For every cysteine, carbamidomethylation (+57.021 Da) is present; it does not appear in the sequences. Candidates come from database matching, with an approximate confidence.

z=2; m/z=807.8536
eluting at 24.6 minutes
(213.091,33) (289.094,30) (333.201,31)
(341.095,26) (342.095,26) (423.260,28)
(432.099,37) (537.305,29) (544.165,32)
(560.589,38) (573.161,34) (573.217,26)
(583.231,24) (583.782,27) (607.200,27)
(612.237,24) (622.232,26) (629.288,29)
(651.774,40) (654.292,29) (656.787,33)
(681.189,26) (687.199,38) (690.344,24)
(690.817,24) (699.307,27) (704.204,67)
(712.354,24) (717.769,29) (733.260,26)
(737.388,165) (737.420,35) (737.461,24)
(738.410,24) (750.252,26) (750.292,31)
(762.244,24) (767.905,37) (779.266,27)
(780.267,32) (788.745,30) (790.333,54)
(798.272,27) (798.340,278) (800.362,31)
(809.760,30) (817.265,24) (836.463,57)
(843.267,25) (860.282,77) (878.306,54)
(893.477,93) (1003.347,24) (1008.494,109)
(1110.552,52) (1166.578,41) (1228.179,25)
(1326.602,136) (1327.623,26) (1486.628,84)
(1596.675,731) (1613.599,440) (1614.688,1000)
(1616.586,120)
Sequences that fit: {"QCCGTDGVEANYIK": 0.99}
Modifications: only the fixed ones
Elemental formula: C65H103N19O25S2
Mass error: +7.0 ppm
Intensity explained: 40%
Neutral mass: 1613.693 Da
Ions assigned:
423.260 y3 +YIK
537.305 y4 +N
737.388 y6 +EA
836.463 y7 +V
893.477 y8 +G
1008.494 y9 +D
1166.578 y11 +GT
583.782 y11²⁺
1326.602 y12 +C
1486.628 y13 +C
289.094 b2 +QC
607.200 b5 +CGT
878.306 b8 +DGV
432.099 b3-NH3
704.204 b6-H2O
1614.688 p

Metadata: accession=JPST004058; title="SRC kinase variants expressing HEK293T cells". Sample species: Homo sapiens. The sample: strain: HEK293T; material: cell lysate; extract: TiO2 phosphopeptide enrichment. The peptides result from digestion with trypsin.